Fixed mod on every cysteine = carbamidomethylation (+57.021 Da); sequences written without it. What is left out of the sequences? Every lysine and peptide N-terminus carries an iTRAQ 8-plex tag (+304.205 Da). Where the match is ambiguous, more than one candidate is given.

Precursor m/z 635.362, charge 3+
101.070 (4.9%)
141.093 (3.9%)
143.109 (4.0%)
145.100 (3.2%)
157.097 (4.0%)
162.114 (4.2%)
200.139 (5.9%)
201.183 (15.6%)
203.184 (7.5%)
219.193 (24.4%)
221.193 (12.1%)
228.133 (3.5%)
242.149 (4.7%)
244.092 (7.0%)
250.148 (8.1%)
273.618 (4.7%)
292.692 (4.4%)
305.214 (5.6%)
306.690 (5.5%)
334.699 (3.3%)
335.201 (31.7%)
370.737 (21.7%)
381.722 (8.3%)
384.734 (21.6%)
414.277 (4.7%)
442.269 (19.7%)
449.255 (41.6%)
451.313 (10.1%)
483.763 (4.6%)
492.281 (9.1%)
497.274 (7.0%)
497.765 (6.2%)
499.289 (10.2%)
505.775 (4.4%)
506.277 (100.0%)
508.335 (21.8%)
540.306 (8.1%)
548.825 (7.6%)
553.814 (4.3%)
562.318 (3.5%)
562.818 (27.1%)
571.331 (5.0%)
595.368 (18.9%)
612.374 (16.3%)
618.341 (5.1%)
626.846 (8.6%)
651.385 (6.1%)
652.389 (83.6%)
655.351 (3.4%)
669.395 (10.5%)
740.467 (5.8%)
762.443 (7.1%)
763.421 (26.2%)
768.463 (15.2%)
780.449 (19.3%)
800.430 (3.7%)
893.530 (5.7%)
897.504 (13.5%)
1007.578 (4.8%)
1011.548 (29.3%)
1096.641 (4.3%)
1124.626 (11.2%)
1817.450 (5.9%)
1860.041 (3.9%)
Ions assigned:
m/z 451.31: y1
m/z 508.34: y2
m/z 595.37: y3
m/z 652.39: y4
m/z 780.45: y5
m/z 893.53: y6
m/z 1007.58: y7
m/z 618.34: y9 2+
m/z 442.27: b1
m/z 499.29: b2
m/z 250.15: b2 2+
m/z 612.37: b3
m/z 306.69: b3 2+
m/z 669.40: b4
m/z 335.20: b4 2+
m/z 768.46: b5
m/z 384.73: b5 2+
m/z 897.50: b6
m/z 449.26: b6 2+
m/z 1011.55: b7
m/z 506.28: b7 2+
m/z 1124.63: b8
m/z 562.82: b8 2+
m/z 626.85: b9 2+
m/z 655.35: b10 2+
m/z 762.44: y5-H2O
m/z 763.42: y5-NH3
m/z 381.72: y5-H2O 2+
m/z 651.39: b4-H2O
m/z 497.27: b7-H2O 2+
m/z 497.77: b7-NH3 2+
m/z 553.81: b8-H2O 2+
m/z 414.28: a1
m/z 740.47: a5
m/z 1096.64: a8
m/z 157.10: int(GV)
m/z 200.14: int(NL-CO)
m/z 228.13: int(NL)
m/z 242.15: int(LQ)
m/z 244.09: int(EN)
m/z 101.07: imm. Q
m/z 305.21: intact tag
Matches: {"HGIGVENLQGSGK": "confident"}
Chemical formula: C68[13C]14H138N24[15N]2O25 | Explained intensity: 80% | Bond coverage: 12 of 12 | Neutral mass: 1903.064 Da | Residues the ladder does not order: none

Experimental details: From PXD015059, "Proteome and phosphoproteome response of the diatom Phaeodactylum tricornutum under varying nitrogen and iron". The specimen is from Phaeodactylum tricornutum. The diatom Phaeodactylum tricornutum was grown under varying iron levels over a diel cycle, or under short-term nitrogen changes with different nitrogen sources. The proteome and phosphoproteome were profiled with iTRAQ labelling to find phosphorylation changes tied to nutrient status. The sample: material: cells; fraction: fraction 4. Acquisition instrument: LTQ Orbitrap Velos.